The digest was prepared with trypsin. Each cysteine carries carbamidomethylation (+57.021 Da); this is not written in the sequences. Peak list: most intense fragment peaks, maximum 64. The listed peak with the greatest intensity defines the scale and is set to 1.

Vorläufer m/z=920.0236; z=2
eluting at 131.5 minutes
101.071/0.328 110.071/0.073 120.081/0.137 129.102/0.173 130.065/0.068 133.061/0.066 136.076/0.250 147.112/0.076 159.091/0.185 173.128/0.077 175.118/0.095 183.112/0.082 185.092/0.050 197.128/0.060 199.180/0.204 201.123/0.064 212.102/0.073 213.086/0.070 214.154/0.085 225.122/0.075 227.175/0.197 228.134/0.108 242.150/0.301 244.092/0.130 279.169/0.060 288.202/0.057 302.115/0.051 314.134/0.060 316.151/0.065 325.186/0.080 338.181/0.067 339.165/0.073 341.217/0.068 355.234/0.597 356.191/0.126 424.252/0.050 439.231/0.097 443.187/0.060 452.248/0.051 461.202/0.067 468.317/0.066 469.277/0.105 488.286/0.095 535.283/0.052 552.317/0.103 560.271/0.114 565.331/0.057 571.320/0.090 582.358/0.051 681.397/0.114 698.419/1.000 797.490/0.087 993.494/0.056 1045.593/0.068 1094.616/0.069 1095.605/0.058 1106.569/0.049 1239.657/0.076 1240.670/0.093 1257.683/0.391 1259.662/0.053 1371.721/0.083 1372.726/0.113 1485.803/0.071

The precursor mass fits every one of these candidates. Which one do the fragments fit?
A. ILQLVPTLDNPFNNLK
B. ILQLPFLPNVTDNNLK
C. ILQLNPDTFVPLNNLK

Result: C, ILQLNPDTFVPLNNLK. Compare the matched b and y ions: 6 for A, 6 for B and 11 for C.

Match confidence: near certain
Ion assignments: {"y1": 147.112, "y4": 488.286, "y6": 698.419, "y7": 797.490, "y9": 1045.593, "y11": 1257.683, "y12": 1371.721, "b2": 227.175, "b3": 355.234, "b4": 468.317, "b5": 582.358, "y1-18": 129.102, "y6-17": 681.397, "y11-18": 1239.657, "y11-17": 1240.670, "b5-17": 565.331, "a2": 199.180, "internal PD-28": 185.092, "internal VP": 197.128, "internal NP": 212.102, "internal PD": 213.086, "internal LQ-28": 214.154, "internal LN": 228.134, "internal LQ": 242.150, "internal PDT": 314.134, "internal LNP": 325.186, "internal QLN": 356.191, "internal VPLN": 424.252, "internal PLNN": 439.231, "internal PDTF": 461.202, "internal LQLN": 469.277, "internal PLNNL": 552.317, "internal PDTFV": 560.271, "imm(Q)": 101.071, "imm(F)": 120.081, "y12 iso1": 1372.726}